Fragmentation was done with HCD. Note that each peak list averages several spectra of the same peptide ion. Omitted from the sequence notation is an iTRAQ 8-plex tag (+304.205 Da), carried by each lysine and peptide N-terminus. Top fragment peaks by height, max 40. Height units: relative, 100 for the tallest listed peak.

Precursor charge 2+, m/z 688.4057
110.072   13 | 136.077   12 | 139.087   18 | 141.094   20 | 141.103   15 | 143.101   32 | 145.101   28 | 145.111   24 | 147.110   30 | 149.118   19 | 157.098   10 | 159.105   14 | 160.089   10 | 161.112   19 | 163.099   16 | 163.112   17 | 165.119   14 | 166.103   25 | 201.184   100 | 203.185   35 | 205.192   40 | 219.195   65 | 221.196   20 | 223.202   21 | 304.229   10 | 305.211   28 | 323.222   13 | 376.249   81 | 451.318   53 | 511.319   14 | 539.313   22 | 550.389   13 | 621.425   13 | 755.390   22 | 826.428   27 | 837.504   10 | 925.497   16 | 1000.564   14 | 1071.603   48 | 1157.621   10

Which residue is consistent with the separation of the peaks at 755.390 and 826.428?
Observed difference: 71.038. Matching residue: alanine (A). Residue mass: 71.037.

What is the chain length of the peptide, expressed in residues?
7 residues long.

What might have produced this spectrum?
AYSEAVK
Match confidence: secure, 99%

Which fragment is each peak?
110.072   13 unassigned | 136.077   12 imm Y | 139.087   18 unassigned | 141.094   20 unassigned | 141.103   15 unassigned | 143.101   32 unassigned | 145.101   28 unassigned | 145.111   24 unassigned | 147.110   30 unassigned | 149.118   19 unassigned | 157.098   10 unassigned | 159.105   14 unassigned | 160.089   10 unassigned | 161.112   19 unassigned | 163.099   16 unassigned | 163.112   17 unassigned | 165.119   14 unassigned | 166.103   25 unassigned | 201.184   100 unassigned | 203.185   35 unassigned | 205.192   40 unassigned | 219.195   65 unassigned | 221.196   20 unassigned | 223.202   21 unassigned | 304.229   10 unassigned | 305.211   28 whole tag | 323.222   13 unassigned | 376.249   81 b1 | 451.318   53 y1 | 511.319   14 a2 | 539.313   22 b2 | 550.389   13 y2 | 621.425   13 y3 | 755.390   22 b4 | 826.428   27 b5 | 837.504   10 y5 | 925.497   16 b6 | 1000.564   14 y6 | 1071.603   48 unassigned | 1157.621   10 unassigned

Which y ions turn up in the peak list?
y1, y2, y3, y5 and y6.

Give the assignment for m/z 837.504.
mz=837.504; ion=y5; description=the last 5 residues (SEAVK), charge 1+